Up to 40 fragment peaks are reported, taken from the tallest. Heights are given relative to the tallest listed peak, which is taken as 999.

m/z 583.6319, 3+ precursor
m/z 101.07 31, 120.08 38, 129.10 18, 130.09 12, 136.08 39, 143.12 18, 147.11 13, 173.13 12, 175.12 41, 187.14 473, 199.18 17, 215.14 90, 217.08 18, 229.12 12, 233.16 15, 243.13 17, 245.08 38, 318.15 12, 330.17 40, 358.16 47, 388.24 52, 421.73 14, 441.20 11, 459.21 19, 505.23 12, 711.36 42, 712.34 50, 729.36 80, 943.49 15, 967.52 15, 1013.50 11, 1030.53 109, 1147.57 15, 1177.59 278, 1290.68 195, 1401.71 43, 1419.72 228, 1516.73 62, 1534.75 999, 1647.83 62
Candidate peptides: no peptide assigned
Neutral mass: 1747.874 Da

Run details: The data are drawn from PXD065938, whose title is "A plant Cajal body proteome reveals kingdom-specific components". The sample was taken from Nicotiana benthamiana. Enzyme: trypsin. Peaks come from MaxQuant's processed lists, in which most multiply charged fragments are given as 1+.